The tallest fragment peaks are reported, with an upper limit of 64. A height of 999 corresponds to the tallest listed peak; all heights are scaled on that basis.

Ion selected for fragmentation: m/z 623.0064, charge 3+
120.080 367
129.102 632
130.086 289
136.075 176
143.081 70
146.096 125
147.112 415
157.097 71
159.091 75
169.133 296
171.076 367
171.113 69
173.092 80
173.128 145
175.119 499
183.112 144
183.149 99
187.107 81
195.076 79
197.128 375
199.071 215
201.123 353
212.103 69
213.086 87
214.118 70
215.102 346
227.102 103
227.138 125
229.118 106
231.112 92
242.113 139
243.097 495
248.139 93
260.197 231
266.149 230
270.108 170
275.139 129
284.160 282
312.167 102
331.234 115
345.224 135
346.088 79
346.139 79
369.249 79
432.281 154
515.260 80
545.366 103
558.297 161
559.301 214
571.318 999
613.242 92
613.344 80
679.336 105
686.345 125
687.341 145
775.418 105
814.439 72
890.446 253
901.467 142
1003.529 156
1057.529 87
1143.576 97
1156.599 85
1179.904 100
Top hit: [Delta:H(2)C(2)]-IGSLIDVNQSKDPEGLR (prob. 0.85)
Mods: an acetaldehyde adduct on the N-terminus | Mass error: +6.8 ppm | Explained intensity: 29% | Bond coverage: 10 of 16 | Observed mass: 1865.997 Da
Interpreted peaks: y1 at 175.119, y3 at 345.224, y5 at 571.318, y6 at 686.345, y7 at 814.439, y8 at 901.467, y10 at 1143.576, y12++ at 679.336, b2 at 197.128, b3 at 284.160, b3-H2O at 266.149, a2 at 169.133

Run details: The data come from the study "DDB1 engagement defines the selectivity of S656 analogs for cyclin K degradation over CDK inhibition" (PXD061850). The sample comes from Homo sapiens. The sample: strain: OCI-AML5; material: cells. The proteins underwent trypsin digestion. These are HCD spectra acquired on Q Exactive HF.